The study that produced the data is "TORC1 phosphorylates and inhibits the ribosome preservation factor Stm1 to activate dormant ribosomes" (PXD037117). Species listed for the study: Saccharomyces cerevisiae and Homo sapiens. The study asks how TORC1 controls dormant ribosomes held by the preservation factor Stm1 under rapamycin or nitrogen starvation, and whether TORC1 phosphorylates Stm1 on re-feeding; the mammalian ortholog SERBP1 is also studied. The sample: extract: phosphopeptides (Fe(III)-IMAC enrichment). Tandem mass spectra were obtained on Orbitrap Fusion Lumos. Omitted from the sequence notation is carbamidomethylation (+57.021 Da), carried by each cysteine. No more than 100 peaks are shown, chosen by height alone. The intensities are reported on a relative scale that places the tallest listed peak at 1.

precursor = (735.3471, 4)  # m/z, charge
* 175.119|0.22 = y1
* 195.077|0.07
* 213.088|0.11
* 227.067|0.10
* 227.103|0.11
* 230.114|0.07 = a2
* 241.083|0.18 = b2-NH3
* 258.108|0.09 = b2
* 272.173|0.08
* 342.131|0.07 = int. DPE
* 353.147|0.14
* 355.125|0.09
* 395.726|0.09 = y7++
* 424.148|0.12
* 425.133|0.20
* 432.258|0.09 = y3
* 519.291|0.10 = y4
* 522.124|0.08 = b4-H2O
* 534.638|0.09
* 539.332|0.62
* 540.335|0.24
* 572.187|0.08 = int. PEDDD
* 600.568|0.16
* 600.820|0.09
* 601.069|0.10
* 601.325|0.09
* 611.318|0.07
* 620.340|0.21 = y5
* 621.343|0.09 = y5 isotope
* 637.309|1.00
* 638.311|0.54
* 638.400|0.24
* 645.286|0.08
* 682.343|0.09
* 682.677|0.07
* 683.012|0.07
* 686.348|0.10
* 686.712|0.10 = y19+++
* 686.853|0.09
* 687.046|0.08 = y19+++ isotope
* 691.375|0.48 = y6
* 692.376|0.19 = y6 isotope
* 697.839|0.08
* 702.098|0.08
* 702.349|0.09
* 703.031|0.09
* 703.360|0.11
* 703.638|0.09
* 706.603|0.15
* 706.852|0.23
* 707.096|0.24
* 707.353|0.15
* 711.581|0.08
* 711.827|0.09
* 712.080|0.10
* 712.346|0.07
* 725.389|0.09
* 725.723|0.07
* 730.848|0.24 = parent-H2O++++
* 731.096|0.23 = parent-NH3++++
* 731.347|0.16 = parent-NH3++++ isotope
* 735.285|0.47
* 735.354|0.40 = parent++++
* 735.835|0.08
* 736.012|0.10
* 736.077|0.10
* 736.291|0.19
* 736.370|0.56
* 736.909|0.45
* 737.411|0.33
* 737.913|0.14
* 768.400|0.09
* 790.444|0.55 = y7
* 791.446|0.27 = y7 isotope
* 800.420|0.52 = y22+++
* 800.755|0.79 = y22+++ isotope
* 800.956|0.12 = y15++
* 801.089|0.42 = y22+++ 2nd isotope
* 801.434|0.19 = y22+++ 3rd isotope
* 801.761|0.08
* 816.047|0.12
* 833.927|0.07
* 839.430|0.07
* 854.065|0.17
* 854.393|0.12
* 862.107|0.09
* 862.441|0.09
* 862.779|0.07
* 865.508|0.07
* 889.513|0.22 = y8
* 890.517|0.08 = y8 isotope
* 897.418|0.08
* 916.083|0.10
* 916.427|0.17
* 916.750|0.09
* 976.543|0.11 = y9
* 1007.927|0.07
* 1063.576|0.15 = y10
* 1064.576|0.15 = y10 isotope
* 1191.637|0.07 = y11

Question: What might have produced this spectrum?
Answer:
  QES(ph)DPEDDDVKKPALQSSVVATSKER, probability 99%

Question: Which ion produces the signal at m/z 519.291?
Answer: For m/z 519.291, the assignment is y4: the last 4 residues (SKER), charge 1+.